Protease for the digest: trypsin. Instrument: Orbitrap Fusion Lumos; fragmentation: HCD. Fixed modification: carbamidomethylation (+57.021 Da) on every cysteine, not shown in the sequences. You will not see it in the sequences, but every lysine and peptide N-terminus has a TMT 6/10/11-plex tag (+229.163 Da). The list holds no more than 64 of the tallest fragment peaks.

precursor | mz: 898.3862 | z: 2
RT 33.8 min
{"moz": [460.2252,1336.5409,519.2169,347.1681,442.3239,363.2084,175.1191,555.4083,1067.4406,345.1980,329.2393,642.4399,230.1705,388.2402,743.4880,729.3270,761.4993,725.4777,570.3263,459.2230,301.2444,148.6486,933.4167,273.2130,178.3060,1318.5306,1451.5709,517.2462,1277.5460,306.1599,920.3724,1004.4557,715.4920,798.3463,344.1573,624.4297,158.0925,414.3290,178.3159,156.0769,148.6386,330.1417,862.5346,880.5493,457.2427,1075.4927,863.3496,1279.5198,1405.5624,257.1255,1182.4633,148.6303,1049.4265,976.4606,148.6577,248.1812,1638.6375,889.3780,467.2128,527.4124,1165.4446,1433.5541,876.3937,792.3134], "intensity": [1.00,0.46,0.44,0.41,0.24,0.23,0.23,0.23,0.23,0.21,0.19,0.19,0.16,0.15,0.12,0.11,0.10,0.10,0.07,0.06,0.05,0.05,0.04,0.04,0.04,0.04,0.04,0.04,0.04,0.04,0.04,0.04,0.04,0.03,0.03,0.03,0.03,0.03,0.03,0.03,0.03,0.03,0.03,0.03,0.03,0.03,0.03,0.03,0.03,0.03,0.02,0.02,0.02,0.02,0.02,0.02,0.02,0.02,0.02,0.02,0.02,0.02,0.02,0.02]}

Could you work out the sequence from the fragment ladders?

Neutral precursor mass: 1794.758 Da, from m/z 898.3862 at charge 2+.

y series from the C-terminal end, starting value H2O + H+ (19.018):
y1 175.1191: +156.1013 = R
y3 347.1681: +172.0490 = a gap that may be D + G (this step gives no order)
y5 519.2169: +172.0488 = a gap that may be D + G (this step gives no order)
y(n) 792.3134: +273.0965 = a gap that may be C(+57.02) + L/I, or S + W (this step gives no order)
y(n) 863.3496: +71.0362 = A
y(n) 920.3724: +57.0228 = G
y(n) 1067.4406: +147.0682 = F
y(n) 1182.4633: +115.0227 = D
y(n) 1279.5198: +97.0565 = P
y(n) 1336.5409: +57.0211 = G
y(n) 1451.5709: +115.0300 = D
Last y ion to MH+: 344.19 = D with the terminal +229.16

We read the b series from the N-terminus, starting from a proton (1.007):
b1 345.1980: +344.1907 = D with the terminal +229.16
b2 460.2252: +115.0272 = D
b3 517.2462: +57.0210 = G
b5 729.3270: +212.0808 = a gap that may be D + P (this step gives no order)
b6 876.3937: +147.0667 = F
b7 933.4167: +57.0230 = G
b8 1004.4557: +71.0390 = A
b9 1075.4927: +71.0370 = A
b11 1277.5460: +202.0533 = a gap that may be D + S (this step gives no order)

These steps get as far as DDGPDFGAA[202.0533][172.0488][172.0490]R, leaving the gaps open.

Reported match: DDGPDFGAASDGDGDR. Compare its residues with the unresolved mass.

- SD: calculated 202.059, observed 202.0533
- GD: calculated 172.048, observed 172.0488
- GD: calculated 172.048, observed 172.0490
Peptide mass: 1794.750 Da (calculated).

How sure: 99%
Fragment ions:
b2 460.2252
y14 1336.5409
y5 519.2169
y3 347.1681
y1 175.1191
y11 1067.4406
b1 345.1980
tag ion 230.1705
b5 729.3270
b7 933.4167
y14-H2O 1318.5306
y15 1451.5709
b3 517.2462
b11 1277.5460
y10 920.3724
b8 1004.4557
y1-NH3 158.0925
y3-NH3 330.1417
b9 1075.4927
y9 863.3496
y13 1279.5198
y12 1182.4633
y11-H2O 1049.4265
a8 976.4606
precursor-H2O++ 889.3780
y12-NH3 1165.4446
y15-H2O 1433.5541
b6 876.3937
y8 792.3134